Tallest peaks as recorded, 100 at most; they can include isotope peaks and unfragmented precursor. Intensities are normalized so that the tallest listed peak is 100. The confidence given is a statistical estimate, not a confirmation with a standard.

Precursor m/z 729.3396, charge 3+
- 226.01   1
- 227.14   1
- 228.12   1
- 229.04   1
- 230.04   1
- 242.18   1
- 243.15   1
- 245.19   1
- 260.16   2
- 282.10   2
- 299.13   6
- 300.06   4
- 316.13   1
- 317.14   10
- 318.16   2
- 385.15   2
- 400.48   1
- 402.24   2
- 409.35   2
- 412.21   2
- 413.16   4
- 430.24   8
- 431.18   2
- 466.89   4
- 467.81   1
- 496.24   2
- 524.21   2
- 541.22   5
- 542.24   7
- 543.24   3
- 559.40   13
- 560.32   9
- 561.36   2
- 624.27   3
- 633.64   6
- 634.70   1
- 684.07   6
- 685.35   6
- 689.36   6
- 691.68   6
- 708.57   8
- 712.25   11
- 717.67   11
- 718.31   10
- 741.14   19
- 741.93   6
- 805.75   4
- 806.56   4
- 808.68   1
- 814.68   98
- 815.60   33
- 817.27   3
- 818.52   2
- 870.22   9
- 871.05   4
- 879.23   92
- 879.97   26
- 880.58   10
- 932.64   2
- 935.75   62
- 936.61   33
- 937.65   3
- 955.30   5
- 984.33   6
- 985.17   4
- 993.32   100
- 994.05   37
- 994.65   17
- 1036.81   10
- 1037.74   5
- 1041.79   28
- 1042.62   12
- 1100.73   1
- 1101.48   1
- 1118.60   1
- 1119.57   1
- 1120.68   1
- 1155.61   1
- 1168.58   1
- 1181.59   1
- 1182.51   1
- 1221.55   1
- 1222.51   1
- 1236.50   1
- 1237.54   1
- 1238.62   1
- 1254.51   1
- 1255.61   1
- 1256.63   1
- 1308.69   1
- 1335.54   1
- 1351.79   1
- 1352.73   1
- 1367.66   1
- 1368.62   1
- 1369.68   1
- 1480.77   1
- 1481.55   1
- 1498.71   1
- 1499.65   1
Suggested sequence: NSDLEFNTFWDEKGNEIK - 99%
PTMs: none | Bond coverage: 10 of 17 | Protein's organism: Saccharomyces cerevisiae | Observed mass: 2184.997 Da
Fragment matches: 260.16 y2, 299.13 b3-H2O, 317.14 b3, 402.24 a4, 409.35 y7++, 412.21 b4-H2O, 413.16 b4-NH3, 430.24 b4, 431.18 b4 isotope, 466.89 y8++, 541.22 b5-H2O, 559.40 b5, 633.64 y10++, 684.07 y11++, 685.35 b11++, 689.36 b6-NH3, 691.68 y17+++, 741.14 y12++ or b12-H2O++, 814.68 y13++, 870.22 y14-H2O++, 879.23 y14++, 935.75 y15++, 993.32 y16++, 1036.81 y17++

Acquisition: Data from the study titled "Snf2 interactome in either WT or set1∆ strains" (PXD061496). The sample was taken from Saccharomyces cerevisiae. The protein sample was treated with trypsin for digestion. Source instrument: Orbitrap Fusion. The fragment scans are low resolution (about ±0.5 m/z).